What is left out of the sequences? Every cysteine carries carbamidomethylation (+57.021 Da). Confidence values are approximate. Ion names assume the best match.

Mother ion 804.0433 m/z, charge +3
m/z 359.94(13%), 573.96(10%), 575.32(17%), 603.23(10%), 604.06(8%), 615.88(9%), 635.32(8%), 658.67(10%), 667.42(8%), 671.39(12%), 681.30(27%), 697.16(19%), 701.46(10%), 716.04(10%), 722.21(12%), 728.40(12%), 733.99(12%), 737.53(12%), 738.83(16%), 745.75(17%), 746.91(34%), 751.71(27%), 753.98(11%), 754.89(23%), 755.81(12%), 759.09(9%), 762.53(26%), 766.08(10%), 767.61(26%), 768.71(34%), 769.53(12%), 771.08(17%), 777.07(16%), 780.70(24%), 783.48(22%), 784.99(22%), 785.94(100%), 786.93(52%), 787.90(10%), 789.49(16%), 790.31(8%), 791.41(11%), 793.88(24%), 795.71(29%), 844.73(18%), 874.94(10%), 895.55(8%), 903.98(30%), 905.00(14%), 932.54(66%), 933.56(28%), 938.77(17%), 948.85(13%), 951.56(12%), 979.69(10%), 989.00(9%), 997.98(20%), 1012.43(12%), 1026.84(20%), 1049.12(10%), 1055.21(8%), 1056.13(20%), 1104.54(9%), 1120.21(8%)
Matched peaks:
y14²⁺: 789.49
y17²⁺: 903.98
y18²⁺: 932.54
y19²⁺: 997.98
y22³⁺: 746.91
b13²⁺: 573.96
y6 or y12²⁺: 681.30
Match: ATGADMGGGDSEPDEPLEPKPALR, strong, 90%
Modified residues: none
Formula: C100H160N28O39S
Precursor mass error: -1.6 ppm
Bonds covered: 6 of 23
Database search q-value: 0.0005
Residues the ladder does not order: A1-T2, G3-D5, G8-D10, S11-P13, D14-R24

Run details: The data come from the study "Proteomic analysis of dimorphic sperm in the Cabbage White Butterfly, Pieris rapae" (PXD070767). Sampled organism(s): Pieris rapae rapae. Recorded for this sample: health: wild-caught adult male. The peptides come from proteins digested with trypsin. Spectra were recorded on Orbitrap Fusion Lumos using CID fragmentation. The fragment scans are low resolution (about ±0.5 m/z).